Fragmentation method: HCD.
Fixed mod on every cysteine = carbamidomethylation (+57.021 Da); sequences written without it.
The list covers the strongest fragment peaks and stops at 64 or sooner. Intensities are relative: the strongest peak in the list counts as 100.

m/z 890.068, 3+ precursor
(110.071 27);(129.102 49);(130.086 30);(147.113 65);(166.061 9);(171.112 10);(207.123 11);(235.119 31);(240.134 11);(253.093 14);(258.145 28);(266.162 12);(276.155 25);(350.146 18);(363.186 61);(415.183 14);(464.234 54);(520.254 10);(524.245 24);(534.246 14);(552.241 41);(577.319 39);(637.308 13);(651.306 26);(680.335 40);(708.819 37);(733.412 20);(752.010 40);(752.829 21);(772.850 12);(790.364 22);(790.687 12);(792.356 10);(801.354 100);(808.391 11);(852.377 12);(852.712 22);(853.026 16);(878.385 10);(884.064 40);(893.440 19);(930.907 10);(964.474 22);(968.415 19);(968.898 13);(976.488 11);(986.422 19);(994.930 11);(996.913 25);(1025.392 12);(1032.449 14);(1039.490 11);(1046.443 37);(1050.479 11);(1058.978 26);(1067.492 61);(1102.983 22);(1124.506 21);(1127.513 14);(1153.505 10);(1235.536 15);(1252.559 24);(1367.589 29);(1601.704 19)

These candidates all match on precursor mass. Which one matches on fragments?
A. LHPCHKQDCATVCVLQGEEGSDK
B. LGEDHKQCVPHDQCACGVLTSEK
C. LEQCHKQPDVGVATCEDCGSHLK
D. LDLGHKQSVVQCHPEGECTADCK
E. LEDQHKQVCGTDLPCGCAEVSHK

Answer: B

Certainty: high, 99%
Annotation: 110.07 = imm. H, 129.10 = y1-H2O+, 130.09 = y1-NH3+, 147.11 = y1+, 171.11 = b2+, 207.12 = internal PH-CO, 235.12 = internal PH, 253.09 = internal DH, 258.15 = y2-H2O+, 266.16 = internal HK, 276.16 = y2+, 350.15 = internal PHD, 363.19 = y3+, 415.18 = b4+, 464.23 = y4+, 524.25 = a5+, 534.25 = b9++, 552.24 = b5+, 577.32 = y5+, 651.31 = b11++, 680.34 = b6+, 708.82 = b12++, 733.41 = y7+, 752.83 = y13++, 772.85 = b13++, 792.36 = y14-H2O++, 801.35 = y14++, 808.39 = b7+, 852.38 = y22+++, 852.71 = y22+++ M+1, 884.06 = parent-H2O+++, 893.44 = y8+, 930.91 = y16++, 964.47 = y9+, 968.42 = b8+, 986.42 = y17-NH3++, 994.93 = y17++, 996.91 = b17++, 1046.44 = b18++, 1058.98 = y18++, 1067.49 = b9+, 1102.98 = b19++, 1124.51 = y10+, 1127.51 = y19++, 1153.51 = b20++, 1235.54 = y11-NH3+, 1252.56 = y11+, 1367.59 = y12+, 1601.70 = y14+